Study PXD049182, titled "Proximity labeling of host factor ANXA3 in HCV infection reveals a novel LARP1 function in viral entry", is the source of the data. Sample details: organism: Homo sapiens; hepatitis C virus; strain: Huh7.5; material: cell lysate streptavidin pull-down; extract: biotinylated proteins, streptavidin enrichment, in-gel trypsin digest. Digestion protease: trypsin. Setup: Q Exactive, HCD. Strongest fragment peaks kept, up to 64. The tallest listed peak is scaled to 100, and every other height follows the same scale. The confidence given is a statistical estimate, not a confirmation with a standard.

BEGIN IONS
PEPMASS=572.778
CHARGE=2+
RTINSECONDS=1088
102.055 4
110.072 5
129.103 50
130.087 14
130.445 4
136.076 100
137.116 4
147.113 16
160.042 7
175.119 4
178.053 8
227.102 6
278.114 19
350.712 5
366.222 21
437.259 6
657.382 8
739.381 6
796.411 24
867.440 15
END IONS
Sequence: GGYAGSSQAPNK(+8) (probable, 90%)
Chemical formula: C41[13C]6H73N13[15N]2O18 | Calculated mass: 1143.5400 Da | Explained intensity: 53% | Bonds covered: 4 of 11 | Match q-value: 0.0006 | Protein match: Ubiquitin-associated protein 2 (UBAP2, Q5T6F2) | Location: 982-993 | Residues whose order the peaks leave open: G1-Y3, A4-G5, S6-Q8, P10-K12
Fragment matches:
136.076 → imm Y
137.116 → y1-H2O
278.114 → b3
366.222 → y3
437.259 → y4
739.381 → y7
867.440 → y9